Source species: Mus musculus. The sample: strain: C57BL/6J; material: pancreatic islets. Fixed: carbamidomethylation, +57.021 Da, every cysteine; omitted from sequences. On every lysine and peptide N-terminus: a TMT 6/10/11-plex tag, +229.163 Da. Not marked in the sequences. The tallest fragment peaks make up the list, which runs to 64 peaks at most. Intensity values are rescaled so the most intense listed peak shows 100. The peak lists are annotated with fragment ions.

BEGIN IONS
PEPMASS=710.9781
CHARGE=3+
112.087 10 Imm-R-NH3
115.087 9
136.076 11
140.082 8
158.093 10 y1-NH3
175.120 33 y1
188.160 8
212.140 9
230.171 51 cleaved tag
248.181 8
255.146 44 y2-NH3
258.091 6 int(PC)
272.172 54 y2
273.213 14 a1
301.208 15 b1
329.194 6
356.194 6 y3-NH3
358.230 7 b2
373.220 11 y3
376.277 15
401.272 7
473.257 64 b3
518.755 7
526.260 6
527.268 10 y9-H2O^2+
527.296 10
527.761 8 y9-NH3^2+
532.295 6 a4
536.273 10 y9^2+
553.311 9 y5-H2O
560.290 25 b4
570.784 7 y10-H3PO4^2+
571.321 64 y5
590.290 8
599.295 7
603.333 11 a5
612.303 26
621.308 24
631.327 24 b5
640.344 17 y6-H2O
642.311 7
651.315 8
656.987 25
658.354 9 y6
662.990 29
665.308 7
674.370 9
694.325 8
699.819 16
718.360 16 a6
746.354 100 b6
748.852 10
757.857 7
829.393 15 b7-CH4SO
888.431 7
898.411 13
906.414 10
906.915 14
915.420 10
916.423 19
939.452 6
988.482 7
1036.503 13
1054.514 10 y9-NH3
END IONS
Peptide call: AGDSADM(ox)S(ph)PCRSPTTPR
Confidence: 0.80
Not ruled out: AGDSADM(ox)SPCRS(ph)PTTPR (confidence 0.15)
Neutral mass: 2129.912 Da